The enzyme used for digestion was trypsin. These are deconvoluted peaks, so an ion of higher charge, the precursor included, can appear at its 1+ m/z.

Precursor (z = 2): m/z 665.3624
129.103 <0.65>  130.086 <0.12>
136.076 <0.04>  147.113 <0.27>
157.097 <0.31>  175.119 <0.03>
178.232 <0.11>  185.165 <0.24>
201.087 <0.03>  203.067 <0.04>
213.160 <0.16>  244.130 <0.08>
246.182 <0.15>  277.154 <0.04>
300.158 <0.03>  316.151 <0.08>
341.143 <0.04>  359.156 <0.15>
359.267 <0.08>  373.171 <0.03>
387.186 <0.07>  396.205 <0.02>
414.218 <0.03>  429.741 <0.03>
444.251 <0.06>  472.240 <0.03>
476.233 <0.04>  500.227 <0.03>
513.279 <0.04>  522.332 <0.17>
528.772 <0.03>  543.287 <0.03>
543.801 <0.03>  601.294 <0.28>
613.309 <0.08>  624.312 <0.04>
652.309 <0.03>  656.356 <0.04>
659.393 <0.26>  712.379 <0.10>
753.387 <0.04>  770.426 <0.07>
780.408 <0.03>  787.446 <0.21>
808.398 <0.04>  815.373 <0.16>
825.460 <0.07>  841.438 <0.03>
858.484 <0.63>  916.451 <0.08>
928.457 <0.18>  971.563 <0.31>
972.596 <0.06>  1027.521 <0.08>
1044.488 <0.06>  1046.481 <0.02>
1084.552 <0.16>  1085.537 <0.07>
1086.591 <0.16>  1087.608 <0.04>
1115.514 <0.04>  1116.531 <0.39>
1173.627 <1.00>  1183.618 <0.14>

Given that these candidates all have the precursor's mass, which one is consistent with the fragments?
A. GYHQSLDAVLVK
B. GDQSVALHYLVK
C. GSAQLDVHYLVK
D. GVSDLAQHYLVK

Choice D (GVSDLAQHYLVK). b and y ions matched in the spectrum: 5 for A, 8 for B, 8 for C and 20 for D.

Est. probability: 0.99
Peak labels:
| m/z | ion |
|---|---|
| 147.113 | y1 |
| 246.182 | y2 |
| 359.267 | y3 |
| 522.332 | y4 |
| 659.393 | y5 |
| 787.446 | y6 |
| 858.484 | y7 |
| 429.741 | y7++ |
| 971.563 | y8 |
| 1086.591 | y9 |
| 543.801 | y9++ |
| 1173.627 | y10 |
| 157.097 | b2 |
| 244.130 | b3 |
| 359.156 | b4 |
| 472.240 | b5 |
| 543.287 | b6 |
| 808.398 | b8 |
| 1084.552 | b10 |
| 1183.618 | b11 |
| 130.086 | y1-NH3 |
| 770.426 | y6-NH3 |
| 341.143 | b4-H2O |
| 129.103 | a2 |
| 656.356 | precursor-H2O++ |
| 185.165 | int. LV-CO |
| 203.067 | int. SD |
| 213.160 | int. LV |
| 277.154 | int. YL |
| 300.158 | int. DLA |
| 316.151 | int. SDL |
| 387.186 | int. SDLA |
| 500.227 | int. AQHY |
| 513.279 | int. HYLV |
| 136.076 | Y immonium |